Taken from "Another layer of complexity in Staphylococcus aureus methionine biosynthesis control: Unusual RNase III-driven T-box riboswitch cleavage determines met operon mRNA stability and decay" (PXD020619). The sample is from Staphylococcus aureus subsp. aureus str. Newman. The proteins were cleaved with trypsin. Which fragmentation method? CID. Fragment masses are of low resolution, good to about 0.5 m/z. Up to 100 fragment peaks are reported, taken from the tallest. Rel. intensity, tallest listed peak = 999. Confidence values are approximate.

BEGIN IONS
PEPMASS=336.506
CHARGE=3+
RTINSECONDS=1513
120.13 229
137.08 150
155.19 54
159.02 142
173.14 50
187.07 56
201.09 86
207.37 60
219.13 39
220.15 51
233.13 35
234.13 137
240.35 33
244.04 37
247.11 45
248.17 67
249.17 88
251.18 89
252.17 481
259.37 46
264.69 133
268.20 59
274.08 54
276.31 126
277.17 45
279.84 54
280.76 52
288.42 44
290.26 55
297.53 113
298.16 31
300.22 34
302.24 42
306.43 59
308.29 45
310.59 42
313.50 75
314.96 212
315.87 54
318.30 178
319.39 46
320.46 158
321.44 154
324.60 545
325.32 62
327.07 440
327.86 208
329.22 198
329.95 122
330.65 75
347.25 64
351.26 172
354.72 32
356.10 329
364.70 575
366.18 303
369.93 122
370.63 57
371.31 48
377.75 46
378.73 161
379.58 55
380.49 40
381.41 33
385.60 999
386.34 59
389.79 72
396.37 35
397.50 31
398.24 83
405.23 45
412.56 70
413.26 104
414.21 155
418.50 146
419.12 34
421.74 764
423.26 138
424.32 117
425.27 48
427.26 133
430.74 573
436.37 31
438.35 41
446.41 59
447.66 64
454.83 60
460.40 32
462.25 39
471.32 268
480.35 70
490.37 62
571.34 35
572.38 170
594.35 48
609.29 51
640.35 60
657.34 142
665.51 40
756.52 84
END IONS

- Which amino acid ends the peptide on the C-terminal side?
  K = lysine.

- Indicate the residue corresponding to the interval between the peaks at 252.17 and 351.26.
  Subtraction gives 99.09, which matches the residue mass of valine (V) (99.07).

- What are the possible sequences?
  FEHNEVPK(+8.01), 0.99

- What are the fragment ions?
  - 120.13: immonium F
- 137.08: y1-H2O
- 155.19: y1
- 234.13: y2-H2O
- 249.17: a2
- 252.17: y2
- 264.69: b4++
- 329.22: b5++
- 351.26: y3
- 366.18: y6++
- 369.93: b6-H2O++
- 378.73: b6++
- 414.21: b3
- 427.26: b7++
- 430.74: y7++
- 480.35: y4
- 594.35: y5
- 657.34: b5
- 756.52: b6

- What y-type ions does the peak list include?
  y1, y2, y3, y4, y5, y6 and y7.

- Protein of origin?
  ATP synthase subunit beta (atpD, A6QIU7), residues 18 to 25.

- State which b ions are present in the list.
  b3, b4, b5, b6 and b7.